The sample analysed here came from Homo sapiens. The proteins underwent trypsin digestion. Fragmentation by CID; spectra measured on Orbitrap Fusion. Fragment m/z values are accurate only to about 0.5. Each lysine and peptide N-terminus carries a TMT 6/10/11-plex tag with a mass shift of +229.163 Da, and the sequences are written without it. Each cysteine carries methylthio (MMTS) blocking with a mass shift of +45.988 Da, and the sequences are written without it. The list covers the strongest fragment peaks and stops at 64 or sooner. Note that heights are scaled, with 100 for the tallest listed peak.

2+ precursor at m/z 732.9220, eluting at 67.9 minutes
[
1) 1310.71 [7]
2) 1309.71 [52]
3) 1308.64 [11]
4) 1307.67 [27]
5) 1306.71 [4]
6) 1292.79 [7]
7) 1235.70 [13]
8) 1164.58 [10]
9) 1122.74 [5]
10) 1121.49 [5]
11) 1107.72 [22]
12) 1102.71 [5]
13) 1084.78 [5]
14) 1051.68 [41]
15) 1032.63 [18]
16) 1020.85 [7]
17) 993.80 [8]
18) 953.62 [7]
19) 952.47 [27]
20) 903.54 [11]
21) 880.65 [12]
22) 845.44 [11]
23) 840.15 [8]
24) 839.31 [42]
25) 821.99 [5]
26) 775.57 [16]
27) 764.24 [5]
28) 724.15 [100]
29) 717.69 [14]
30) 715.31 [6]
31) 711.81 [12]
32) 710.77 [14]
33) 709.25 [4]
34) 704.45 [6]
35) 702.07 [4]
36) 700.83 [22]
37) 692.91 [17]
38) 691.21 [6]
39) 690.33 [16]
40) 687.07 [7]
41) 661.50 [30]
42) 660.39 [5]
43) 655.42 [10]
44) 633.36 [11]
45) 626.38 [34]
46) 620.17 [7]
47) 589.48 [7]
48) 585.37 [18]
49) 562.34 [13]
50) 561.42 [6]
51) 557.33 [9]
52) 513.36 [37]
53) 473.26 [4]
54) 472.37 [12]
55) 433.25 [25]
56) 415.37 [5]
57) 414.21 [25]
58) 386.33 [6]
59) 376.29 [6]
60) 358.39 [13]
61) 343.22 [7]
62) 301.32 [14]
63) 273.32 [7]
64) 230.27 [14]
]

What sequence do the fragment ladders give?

In neutral form, the 2+ precursor at m/z 732.9220 has a mass of 1463.829 Da.

With water plus a proton (19.018) as the starting point, the y ladder from the C-terminus reads:
y1 376.29: +357.27 = K(+229.16)
y2 433.25: +56.96 = G
y3 562.34: +129.09 = E
y4 633.36: +71.02 = A
y5 690.33: +56.97 = G
y6 839.31: +148.98 = C(+45.99)
y7 952.47: +113.16 = L/I
y8 1051.68: +99.21 = V
y9 1164.58: +112.90 = L/I
Gap from the last y ion to MH+: 300.26 = A with the terminal +229.16

Reading the b ions from the N-terminus, with a proton (1.007) as the start:
b1 301.32: +300.31 = A with the terminal +229.16
b2 414.21: +112.89 = L/I
b3 513.36: +99.15 = V
b4 626.38: +113.02 = L/I
b5 775.57: +149.19 = C(+45.99)
b 903.54: +127.97 = a gap consistent with Q, or A + G
b 1032.63: +129.09 = E
How far from the last b ion to MH+ minus water? 414.20 = a gap consistent with G + K(+229.16)

Assigned peptide AIVICGAEGK, theoretical mass 1463.825 Da. The mass differences alone cannot distinguish L from I.

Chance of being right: 99%
Identified fragments: 273.32 a1, 301.32 b1, 358.39 y1-18, 376.29 y1, 386.33 a2, 414.21 b2, 433.25 y2, 513.36 b3, 562.34 y3, 626.38 b4, 633.36 y4, 690.33 y5, 691.21 y5 13C, 724.15 precursor-18^2, 775.57 b5, 839.31 y6, 840.15 y6 13C, 903.54 b7, 952.47 y7, 953.62 y7 13C, 1032.63 b8, 1051.68 y8, 1164.58 y9